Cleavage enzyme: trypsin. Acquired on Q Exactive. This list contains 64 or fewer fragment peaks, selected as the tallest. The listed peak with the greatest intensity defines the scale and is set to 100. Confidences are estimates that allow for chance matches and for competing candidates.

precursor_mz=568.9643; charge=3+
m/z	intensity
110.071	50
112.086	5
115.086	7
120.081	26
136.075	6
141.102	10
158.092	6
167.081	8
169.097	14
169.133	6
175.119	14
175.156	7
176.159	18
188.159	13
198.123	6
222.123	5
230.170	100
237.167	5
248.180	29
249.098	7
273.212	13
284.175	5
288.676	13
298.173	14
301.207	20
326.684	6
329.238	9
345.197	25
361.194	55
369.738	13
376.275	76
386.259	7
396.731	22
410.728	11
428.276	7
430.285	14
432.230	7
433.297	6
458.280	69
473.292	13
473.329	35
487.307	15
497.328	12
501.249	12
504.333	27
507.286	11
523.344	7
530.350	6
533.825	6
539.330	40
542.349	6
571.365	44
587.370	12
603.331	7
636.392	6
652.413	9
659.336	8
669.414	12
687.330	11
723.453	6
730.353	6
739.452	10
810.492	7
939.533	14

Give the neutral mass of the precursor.
The calculation (m/z − 1.00728) × 3 returns 1703.871 Da.

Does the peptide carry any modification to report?
Yes. What should be reported: a TMT 6/10/11-plex tag on the N-terminus, phosphorylation on S5 and oxidation on M12.

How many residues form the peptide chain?
13 residues long.

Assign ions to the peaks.
230.170 [cleaved tag]; 458.280 [b2]; 361.194 [b5-H3PO4(2+)]; 110.071 [imm(H)]; 539.330 [y5-CH4SO]; 175.119 [y1]; 298.173 [b3(2+)]; 430.285 [a2]; 410.728 [b6-H3PO4(2+)]; 329.238 [b1]; 652.413 [y6-CH4SO]; 603.331 [y5]; 326.684 [b4(2+)]; 723.453 [y7-CH4SO]; 158.092 [y1-NH3]; 112.086 [imm(R-NH3)]

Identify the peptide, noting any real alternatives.
(tmt)-VEHGS(ph)VALPAIM(ox)R (confidence 98%)

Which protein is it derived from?
Talin-1 (TLN1, Q9Y490), residues 442 to 454.

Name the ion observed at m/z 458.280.
At m/z 458.280 the ion is b2, which denotes the first 2 residues (VE), charge 1+.

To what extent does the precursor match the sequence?
Theoretical m/z 568.9617; mass error +4.6 ppm.